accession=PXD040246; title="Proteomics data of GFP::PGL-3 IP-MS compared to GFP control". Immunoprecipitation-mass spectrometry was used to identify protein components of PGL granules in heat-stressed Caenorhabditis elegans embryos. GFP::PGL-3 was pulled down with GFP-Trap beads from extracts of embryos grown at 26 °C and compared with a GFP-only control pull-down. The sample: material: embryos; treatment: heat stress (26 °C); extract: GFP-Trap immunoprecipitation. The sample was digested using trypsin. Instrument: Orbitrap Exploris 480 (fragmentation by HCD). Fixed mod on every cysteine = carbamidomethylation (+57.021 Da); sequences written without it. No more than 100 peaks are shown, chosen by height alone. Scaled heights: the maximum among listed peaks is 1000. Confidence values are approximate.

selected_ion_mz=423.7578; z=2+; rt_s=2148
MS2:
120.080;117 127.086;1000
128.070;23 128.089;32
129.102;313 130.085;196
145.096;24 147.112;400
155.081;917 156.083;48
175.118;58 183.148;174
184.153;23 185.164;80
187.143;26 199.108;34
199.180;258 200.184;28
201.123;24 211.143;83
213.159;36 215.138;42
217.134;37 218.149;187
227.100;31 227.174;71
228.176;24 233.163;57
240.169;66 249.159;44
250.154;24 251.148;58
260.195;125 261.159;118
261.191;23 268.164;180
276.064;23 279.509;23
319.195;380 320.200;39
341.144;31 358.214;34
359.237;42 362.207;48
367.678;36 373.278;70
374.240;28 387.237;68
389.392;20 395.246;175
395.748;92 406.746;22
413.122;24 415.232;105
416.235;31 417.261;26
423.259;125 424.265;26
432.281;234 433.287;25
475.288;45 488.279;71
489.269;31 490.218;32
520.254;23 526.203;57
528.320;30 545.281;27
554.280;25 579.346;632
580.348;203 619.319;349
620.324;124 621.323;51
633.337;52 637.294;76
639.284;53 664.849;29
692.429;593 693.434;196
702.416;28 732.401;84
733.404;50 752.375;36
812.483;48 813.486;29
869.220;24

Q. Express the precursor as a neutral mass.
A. 845.501 Da [(m/z − 1.00728) × 2].

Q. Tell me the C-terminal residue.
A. Lysine, i.e. K.

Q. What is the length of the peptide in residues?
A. Number of residues: 8.

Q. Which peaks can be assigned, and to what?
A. {"147.112": "y1 +K", "218.149": "y2 +A", "319.195": "y3 +T", "432.281": "y4 +I", "579.346": "y5 +F", "692.429": "y6 +L", "395.246": "y7²⁺ +P", "155.081": "b2 +GP", "268.164": "b3 +L", "415.232": "b4 +F", "528.320": "b5 +I", "129.102": "y1-H2O", "130.085": "y1-NH3", "201.123": "y2-NH3", "250.154": "b3-H2O", "127.086": "a2", "240.169": "a3", "387.237": "a4", "183.148": "int(PL-CO)", "187.143": "int(IT-CO)", "211.143": "int(PL)", "215.138": "int(IT)", "233.163": "int(LF-CO)", "261.159": "int(LF)", "362.207": "int(FIT)", "374.240": "int(LFI)", "475.288": "int(LFIT)", "120.080": "F immonium", "128.089": "a2 iso1", "156.083": "b2 iso1", "184.153": "int(PL-CO) iso1", "320.200": "y3 iso1", "395.748": "y7²⁺ iso1", "416.235": "b4 iso1", "433.287": "y4 iso1", "580.348": "y5 iso1", "693.434": "y6 iso1"}

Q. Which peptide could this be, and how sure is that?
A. GPLFITAK, probability 99%

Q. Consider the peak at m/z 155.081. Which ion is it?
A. You are looking at b2 at m/z 155.081, which corresponds to the first 2 residues (GP), charge 1+.